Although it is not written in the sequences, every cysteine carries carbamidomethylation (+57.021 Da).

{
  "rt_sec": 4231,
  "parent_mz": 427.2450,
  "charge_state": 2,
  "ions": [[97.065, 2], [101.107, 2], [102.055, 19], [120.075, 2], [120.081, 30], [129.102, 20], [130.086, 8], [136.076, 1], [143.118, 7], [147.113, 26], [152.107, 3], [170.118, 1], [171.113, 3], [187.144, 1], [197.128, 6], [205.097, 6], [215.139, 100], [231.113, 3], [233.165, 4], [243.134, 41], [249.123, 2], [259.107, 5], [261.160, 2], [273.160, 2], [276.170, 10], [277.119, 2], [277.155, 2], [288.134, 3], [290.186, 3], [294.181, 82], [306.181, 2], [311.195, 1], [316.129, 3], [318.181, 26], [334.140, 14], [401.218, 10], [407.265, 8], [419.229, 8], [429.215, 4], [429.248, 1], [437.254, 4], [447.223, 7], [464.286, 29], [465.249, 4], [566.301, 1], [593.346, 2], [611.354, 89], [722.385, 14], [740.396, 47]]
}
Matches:
  LEFGIFK 99%
PTMs: none
Formula: C43H64N8O10
Precursor mass error: +1.1 ppm
Intensity explained: 93%
Backbone bonds with an ion: 6 of 6
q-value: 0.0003
Neutral mass: 852.475 Da
Fragment annotation:
101.107 Imm-K
102.055 Imm-E
120.081 Imm-F
129.102 y1-H2O
130.086 y1-NH3
143.118 int(GI-CO)
147.113 y1
171.113 int(GI)
205.097 int(FG)
215.139 a2
233.165 int(IF-CO)
243.134 b2
249.123 int(EF-CO)
259.107 int(EF-H2O)
261.160 int(IF)
276.170 y2-H2O
277.119 int(EF)
277.155 y2-NH3
294.181 y2
306.181 y5^2+
316.129 int(EFG-H2O)
318.181 int(FGI)
334.140 int(EFG)
407.265 y3
419.229 a4
429.215 b4-H2O
447.223 b4
464.286 y4
465.249 int(FGIF)
611.354 y5
722.385 y6-H2O
740.396 y6

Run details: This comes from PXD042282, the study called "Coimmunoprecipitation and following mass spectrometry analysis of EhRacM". The sample was taken from Entamoeba histolytica HM-1:IMSS. Protein cleavage by trypsin. Instrument used: Orbitrap Fusion Lumos.